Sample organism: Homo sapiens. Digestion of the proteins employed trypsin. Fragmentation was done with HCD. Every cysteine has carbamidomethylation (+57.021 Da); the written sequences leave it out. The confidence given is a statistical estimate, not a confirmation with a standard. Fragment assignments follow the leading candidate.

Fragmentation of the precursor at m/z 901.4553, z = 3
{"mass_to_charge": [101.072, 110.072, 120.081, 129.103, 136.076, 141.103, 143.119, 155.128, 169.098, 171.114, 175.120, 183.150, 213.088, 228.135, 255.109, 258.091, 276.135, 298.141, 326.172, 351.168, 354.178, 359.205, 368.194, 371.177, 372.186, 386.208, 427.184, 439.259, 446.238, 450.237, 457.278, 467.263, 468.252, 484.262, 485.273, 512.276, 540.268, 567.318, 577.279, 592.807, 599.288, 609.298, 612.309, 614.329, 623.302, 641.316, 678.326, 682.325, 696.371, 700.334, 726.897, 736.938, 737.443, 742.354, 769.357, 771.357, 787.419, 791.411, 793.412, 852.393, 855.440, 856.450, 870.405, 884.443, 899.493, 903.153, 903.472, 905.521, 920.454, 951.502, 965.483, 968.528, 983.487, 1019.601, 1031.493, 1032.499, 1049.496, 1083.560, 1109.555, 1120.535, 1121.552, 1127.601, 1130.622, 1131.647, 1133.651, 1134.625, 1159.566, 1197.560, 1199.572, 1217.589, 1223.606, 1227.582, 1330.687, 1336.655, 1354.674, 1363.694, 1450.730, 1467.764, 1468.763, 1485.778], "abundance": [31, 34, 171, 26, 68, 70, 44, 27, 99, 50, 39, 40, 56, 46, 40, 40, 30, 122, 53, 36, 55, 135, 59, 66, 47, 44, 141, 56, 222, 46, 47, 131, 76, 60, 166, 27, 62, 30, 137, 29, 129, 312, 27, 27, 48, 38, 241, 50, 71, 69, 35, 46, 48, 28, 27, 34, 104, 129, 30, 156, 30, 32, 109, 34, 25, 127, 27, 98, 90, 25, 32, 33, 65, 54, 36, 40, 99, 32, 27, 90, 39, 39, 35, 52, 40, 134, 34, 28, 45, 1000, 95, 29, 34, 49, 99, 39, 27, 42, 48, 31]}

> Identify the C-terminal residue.
Residue: arginine (R).

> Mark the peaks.
- y1 +R, 175.120
- y3 +PS, 359.205
- y4 +S, 446.238
- y5 +M, 577.279
- y6 +T, 678.326
- y7 +L, 791.411
- y8 +E, 920.454
- y9 +E, 1049.496
- y10 +A, 1120.535
- y11 +P, 1217.589
- y11++, 609.298
- y20++, 1109.555
- b2 +LN, 228.135
- b4 +GT, 386.208
- b5 +V, 485.273
- b7 +PC, 742.354
- b8 +L, 855.440
- b9 +L, 968.528
- b10 +D, 1083.560
- b14, 1485.778
- y9-H2O, 1031.493
- y11-H2O, 1199.572
- b4-H2O, 368.194
- b5-H2O, 467.263
- b5-NH3, 468.252
- b9-NH3, 951.502
- b13-H2O, 1354.674
- b14-H2O, 1467.764
- a5, 457.278
- int. PA-CO, 141.103
- int. PA, 169.098
- int. PC, 258.091
- int. PAE, 298.141
- int. PCL, 371.177
- int. NGTV, 372.186
- int. PAEE, 427.184
- int. PCLL, 484.262
- int. PAEEL, 540.268
- int. PCLLD, 599.288
- int. PAEELT, 641.316
- int. PCLLDT, 700.334
- b8 isotope, 856.450
- y9-H2O isotope, 1032.499
- b14-H2O isotope, 1468.763

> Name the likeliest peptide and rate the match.
LNGTVPCLLDTSTIPAEELTMSPSR
Confidence: 0.99

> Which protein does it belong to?
STE20-related kinase adapter protein alpha (STRADA, Q7RTN6), residues 292 to 316.

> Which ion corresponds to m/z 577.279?
The peak at m/z 577.279 is assigned to y5, which represents the last 5 residues (MSPSR), charge 1+.

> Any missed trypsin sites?
None were missed.

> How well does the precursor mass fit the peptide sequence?
Error in ppm: +5.1 (calculated m/z 901.4507).